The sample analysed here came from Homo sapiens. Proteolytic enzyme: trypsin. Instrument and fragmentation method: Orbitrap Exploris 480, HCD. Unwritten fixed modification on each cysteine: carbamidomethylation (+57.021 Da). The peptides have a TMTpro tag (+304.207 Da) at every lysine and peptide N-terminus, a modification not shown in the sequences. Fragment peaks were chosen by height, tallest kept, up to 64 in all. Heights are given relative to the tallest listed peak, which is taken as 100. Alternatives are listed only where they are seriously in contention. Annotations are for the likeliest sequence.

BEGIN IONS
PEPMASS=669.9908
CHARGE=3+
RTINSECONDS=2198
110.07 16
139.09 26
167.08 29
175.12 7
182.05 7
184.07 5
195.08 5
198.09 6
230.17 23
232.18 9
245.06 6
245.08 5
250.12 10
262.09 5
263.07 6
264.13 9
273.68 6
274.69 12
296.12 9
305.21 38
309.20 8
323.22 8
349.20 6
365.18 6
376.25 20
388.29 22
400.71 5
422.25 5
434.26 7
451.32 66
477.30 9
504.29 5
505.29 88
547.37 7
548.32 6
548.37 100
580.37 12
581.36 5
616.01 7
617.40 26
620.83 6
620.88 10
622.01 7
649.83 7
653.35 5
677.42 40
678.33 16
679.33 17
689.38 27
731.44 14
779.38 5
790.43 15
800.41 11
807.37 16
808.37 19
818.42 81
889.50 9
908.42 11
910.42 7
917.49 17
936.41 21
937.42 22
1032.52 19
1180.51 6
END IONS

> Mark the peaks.
y1 451.32
y2 548.37
y2^2 274.69
b1 376.25
b2 505.29
b4 689.38
b5 818.42
b6 917.49
b7 1032.52
y3-H3PO4 617.40
y3-H3PO4^2 309.20
y4-H3PO4 731.44
b5-H2O 800.41
a2 477.30
a5 790.43
a6 889.50
internal M[Oxidation]N 262.09
internal DM[Oxidation] 263.07
whole tag 305.21

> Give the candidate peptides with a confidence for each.
AEPSEVDM[Oxidation]NS[Phospho]PK
Chance of being right: 0.99

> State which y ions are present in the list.
y1 and y2.

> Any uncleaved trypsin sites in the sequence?
No.